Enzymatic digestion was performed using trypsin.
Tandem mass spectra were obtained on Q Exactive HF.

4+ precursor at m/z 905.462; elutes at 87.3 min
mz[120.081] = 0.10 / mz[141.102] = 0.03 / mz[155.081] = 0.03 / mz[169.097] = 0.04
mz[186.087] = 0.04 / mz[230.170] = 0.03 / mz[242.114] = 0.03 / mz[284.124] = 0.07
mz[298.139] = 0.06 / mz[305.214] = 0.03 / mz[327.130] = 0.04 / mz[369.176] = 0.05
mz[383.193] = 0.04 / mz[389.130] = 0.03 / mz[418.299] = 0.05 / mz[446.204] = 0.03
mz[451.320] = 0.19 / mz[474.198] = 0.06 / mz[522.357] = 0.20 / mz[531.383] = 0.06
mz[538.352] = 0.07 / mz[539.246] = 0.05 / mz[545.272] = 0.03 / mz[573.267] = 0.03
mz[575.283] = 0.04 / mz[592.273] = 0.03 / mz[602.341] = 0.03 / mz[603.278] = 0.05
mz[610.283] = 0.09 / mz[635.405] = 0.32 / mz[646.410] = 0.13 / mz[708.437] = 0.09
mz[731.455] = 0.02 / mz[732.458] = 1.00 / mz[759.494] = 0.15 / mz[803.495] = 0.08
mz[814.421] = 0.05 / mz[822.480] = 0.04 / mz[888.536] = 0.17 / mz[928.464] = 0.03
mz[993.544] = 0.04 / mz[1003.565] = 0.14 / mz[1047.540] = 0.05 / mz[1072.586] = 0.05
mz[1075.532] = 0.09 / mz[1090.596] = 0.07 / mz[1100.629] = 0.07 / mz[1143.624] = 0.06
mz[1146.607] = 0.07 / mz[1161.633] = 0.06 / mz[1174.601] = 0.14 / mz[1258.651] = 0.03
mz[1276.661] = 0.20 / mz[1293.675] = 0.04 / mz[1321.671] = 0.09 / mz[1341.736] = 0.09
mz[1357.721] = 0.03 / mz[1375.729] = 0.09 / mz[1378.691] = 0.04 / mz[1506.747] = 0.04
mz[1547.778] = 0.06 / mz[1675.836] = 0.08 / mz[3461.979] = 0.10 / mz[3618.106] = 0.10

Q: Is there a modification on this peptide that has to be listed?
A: Yes: a TMTpro tag on the N-terminus and a TMTpro tag on K30.

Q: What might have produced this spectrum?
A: [TMTpro]-LIDLEDSADVGDQPGEVGYPGSPAEAPPSK[TMTpro]
Conf.: 0.99

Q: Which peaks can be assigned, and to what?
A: 141.102 [PA-CO internal], 155.081 [PG internal], 169.097 [PA internal], 242.114 [PGS internal], 284.124 [PGE internal], 298.139 [PAE internal], 305.214 [tag ion], 369.176 [PAEA internal], 383.193 [PGEV internal], 389.130 [DSAD internal], 418.299 [b1], 451.320 [y1], 531.383 [b2], 538.352 [y2], 539.246 [PGSPAE internal], 603.278 [PGEVGY internal], 635.405 [y3], 646.410 [b3], 732.458 [y4], 759.494 [b4], 803.495 [y5], 888.536 [b5], 1003.565 [b6], 1072.586 [b7-H2O], 1090.596 [b7], 1100.629 [y8], 1143.624 [b8-H2O], 1161.633 [b8], 1258.651 [b9-H2O], 1276.661 [b9], 1341.736 [y11], 1357.721 [b10-H2O], 1375.729 [b10], 1547.778 [b12], 1675.836 [b13]

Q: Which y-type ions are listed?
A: y1, y2, y3, y4, y5, y8 and y11.

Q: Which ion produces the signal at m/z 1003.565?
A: mz=1003.565; ion=b6; description=the first 6 residues (LIDLED), charge 1+

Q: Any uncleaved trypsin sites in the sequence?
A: Missed sites: 0.

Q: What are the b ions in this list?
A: b1, b2, b3, b4, b5, b6, b7, b8, b9, b10, b12 and b13.